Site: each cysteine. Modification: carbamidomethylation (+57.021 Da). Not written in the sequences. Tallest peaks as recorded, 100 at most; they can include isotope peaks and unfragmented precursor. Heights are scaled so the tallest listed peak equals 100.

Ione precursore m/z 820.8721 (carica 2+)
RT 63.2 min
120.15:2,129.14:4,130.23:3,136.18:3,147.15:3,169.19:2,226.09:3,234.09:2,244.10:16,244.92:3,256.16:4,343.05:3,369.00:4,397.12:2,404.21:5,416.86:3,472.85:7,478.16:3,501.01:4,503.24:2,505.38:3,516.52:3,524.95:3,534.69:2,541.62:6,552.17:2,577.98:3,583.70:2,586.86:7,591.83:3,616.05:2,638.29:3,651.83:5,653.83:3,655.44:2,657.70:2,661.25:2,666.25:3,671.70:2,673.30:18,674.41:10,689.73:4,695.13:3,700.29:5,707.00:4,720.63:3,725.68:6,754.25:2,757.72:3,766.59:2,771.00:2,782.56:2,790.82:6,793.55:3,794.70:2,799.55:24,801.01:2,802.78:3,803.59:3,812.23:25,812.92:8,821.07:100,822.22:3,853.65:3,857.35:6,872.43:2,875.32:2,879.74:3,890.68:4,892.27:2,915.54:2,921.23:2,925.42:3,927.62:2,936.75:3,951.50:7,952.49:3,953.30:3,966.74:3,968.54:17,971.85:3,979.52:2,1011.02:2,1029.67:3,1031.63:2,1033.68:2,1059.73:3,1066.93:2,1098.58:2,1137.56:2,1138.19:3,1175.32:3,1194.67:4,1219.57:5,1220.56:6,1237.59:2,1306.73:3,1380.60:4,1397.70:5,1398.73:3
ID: (carb)-FYDLDRDPATCPK (prob. 85%)
Chemical formula: C71H105N19O24S; Calculated monoisotopic mass: 1639.7301 Da; Error: -0.2 ppm; Backbone bonds with an ion: 7 of 12; Neutral mass: 1639.730 Da; Stretches of unproven order: F1-D3, L4-D5, R6-D7, P8-A9
Interpreted peaks: imm F (120.15) | y1-18 (129.14) | imm Y (136.18) | y1 (147.15) | y2-18 (226.09) | y2 (244.10) | y3 (404.21) | y8^2 (472.85) | y4 (505.38) | y10^2 (586.86) | y6 (673.30) | y6 M+1 (674.41) | precursor-18^2 (812.23) | b7-17 (951.50) | b7-17 M+1 (952.49) | b7 (968.54) | b10-18 (1219.57) | b10-17 (1220.56) | b10 (1237.59) | b11-17 (1380.60) | b11 (1397.70) | b11 M+1 (1398.73)

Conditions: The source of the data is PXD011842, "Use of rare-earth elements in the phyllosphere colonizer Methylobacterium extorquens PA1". The sample was taken from Methylorubrum extorquens PA1. Recorded for this sample: strain: PA1; material: bacterial cells. Proteins were subjected to digestion with trypsin. Data were collected with HCD fragmentation on Orbitrap Fusion. Fragment masses are of low resolution, good to about 0.5 m/z.